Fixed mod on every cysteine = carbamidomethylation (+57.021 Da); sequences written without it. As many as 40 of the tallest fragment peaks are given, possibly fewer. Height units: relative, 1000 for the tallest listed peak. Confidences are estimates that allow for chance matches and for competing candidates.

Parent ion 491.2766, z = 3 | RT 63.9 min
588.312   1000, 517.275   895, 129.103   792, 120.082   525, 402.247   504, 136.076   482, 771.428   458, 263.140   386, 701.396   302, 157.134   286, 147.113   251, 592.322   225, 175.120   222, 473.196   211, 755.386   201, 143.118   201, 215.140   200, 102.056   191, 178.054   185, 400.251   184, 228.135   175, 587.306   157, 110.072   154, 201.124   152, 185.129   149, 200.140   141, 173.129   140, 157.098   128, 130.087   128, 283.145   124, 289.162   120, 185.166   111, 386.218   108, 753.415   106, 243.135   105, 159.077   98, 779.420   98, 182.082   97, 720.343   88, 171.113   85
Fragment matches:
y1 175.120
y2 289.162
y3 402.247
y4 517.275
y5 588.312
y6 701.396
b2 185.129
b7 771.428
b7++ 386.218
b7-H2O 753.415
a2 157.134
int. AK 200.140
int. LE-CO 215.140
int. LN 228.135
int. LE 243.135
imm E 102.056
Assignment: LAKLESELADLNR
Conf.: 99%
Mods: none
Chemical formula: C63H110N18O22
Calculated mass: 1470.8042 Da
Precursor mass error: +2.6 ppm
Cleavages seen: 7 of 12
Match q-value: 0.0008
Order not fixed by the main ion series: L1-A2, K3-E7

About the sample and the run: Proteolysis was carried out with trypsin. Which instrument and fragmentation? Q Exactive and HCD.